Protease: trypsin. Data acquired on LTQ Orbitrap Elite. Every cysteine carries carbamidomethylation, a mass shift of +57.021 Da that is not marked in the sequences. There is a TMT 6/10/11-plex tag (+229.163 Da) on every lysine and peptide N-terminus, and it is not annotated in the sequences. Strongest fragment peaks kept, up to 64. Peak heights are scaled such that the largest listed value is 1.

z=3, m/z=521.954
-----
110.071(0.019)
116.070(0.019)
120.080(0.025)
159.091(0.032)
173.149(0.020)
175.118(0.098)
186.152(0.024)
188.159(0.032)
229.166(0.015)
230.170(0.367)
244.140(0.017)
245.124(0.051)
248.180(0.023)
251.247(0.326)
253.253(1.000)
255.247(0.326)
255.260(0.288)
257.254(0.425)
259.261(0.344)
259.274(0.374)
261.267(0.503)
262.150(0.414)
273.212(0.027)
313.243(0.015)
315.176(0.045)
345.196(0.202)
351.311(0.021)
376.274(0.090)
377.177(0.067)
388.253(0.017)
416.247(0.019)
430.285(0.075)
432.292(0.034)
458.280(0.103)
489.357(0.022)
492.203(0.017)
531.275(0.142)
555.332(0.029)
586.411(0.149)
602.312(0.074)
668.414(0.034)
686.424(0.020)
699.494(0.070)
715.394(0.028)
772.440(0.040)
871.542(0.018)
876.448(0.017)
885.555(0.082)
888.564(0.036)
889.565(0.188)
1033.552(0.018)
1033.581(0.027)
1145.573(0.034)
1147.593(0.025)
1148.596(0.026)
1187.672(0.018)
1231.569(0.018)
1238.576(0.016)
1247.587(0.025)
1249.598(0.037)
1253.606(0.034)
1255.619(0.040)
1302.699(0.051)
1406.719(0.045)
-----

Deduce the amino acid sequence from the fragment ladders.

Taking the precursor at m/z 521.954 with its charge of 3+, we get a neutral mass of 1562.840 Da.

y ladder as read from the C-terminus, with water plus a proton (19.018) as the base:
y1 175.118: +156.100 = R
y2 262.150: +87.032 = S
y3 377.177: +115.027 = D
y4 492.203: +115.026 = D
y(n) 1033.581: +541.378 = an unassigned stretch
y(n) 1148.596: +115.015 = D
How far from the last y ion to MH+? 415.25 = W with the terminal +229.16

b ladder (N-terminus first), start = proton (1.007):
b1 416.247: +415.240 = W with the terminal +229.16
b2 531.275: +115.028 = D
b3 602.312: +71.037 = A
b4 715.394: +113.082 = L/I
b6 1187.672: +472.278 = a gap, perhaps D + K(+229.16)
b7 1302.699: +115.027 = D
The gap from the last b ion to the whole peptide (MH+, less water) is 243.14, which corresponds to a gap, perhaps R + S

Between the cleavages of b 715.394 and y 492.203, by the precursor mass: 357.26 = K(+229.16)

Peptide matched to the spectrum: WDALKDDSR, computed mass 1562.846 Da. Caveat: nothing in these steps tells L from I.

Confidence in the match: 0.99
Fragment annotation:
ion	m/z
imm. W	159.091
y1	175.118
whole tag	230.170
y2-18	244.140
y2-17	245.124
y2	262.150
y7^3	345.196
y3	377.177
a1	388.253
b1	416.247
y4	492.203
b2	531.275
b3	602.312
b4	715.394
y7	1033.581
y8	1148.596
b6	1187.672
b7	1302.699